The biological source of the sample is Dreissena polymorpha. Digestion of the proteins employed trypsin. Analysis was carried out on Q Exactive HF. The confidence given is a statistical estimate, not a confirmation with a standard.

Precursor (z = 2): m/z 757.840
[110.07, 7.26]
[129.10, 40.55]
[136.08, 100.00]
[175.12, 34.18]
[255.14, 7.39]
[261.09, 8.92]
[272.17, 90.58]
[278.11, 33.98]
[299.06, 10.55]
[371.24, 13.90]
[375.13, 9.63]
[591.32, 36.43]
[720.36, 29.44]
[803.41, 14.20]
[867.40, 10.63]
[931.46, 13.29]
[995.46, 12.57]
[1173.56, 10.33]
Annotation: 136.08 -> imm. Y, 175.12 -> y1, 255.14 -> y2-NH3, 261.09 -> b2-NH3, 272.17 -> y2, 278.11 -> b2, 371.24 -> y3, 375.13 -> b3-NH3, 591.32 -> y5, 720.36 -> y6, 867.40 -> y7, 931.46 -> y8-CH4SO, 995.46 -> y8, 1173.56 -> y10-CH4SO
Peptide call: YNNQQM[+15.9949]EGYVPR
Confidence: high, 99%
Competing matches: none
Mods: oxidation on M6 | Formula: C64H95N19O22S | Theoretical neutral mass: 1513.6620 Da | Explained intensity: 85% | Cleavages seen: 8 of 11 | Protein match: Tyrosine-protein kinase (DPMN_083913, A0A9D3Y9P6) | Protein's organism: Dreissena polymorpha | Observed mass: 1513.665 Da | Order not shown by the fragments: Y1-N2, N3-Q4, G8-Y9